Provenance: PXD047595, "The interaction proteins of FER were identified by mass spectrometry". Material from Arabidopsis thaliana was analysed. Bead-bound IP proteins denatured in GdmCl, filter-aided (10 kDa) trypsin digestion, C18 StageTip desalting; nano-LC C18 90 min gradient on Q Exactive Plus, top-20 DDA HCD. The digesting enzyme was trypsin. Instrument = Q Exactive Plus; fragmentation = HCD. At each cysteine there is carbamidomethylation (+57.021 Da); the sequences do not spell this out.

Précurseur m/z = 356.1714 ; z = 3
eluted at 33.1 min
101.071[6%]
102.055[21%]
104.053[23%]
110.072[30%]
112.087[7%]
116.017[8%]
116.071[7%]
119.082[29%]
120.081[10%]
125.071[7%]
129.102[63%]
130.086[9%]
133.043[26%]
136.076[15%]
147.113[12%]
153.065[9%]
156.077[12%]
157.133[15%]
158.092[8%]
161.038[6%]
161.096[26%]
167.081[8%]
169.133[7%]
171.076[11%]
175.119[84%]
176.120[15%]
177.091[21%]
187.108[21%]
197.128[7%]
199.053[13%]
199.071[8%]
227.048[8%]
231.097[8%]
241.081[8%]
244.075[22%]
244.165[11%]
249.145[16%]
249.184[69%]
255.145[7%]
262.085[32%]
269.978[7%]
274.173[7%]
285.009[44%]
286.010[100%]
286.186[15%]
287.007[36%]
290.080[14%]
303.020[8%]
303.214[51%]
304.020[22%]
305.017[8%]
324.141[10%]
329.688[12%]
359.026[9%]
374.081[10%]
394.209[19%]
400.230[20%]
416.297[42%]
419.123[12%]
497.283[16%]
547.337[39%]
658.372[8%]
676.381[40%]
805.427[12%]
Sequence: TCEEMIKR [tentative] / TCEEMLKR [tentative]
Measured neutral mass: 1065.492 Da
Labelled peaks for the first candidate: 102.055: E immonium, 104.053: M immonium, 112.087: R-NH3 immonium, 133.043: C(cam) immonium, 158.092: y1-NH3, 175.119: y1, 176.120: y1 13C, 244.075: b2-H2O, 262.085: b2, 274.173: y4(2+), 286.186: y2-NH3, 303.214: y2, 329.688: y5-H2O(2+), 394.209: y6-H2O(2+), 416.297: y3, 419.123: CEE internal, 547.337: y4, 658.372: y5-H2O, 676.381: y5, 805.427: y6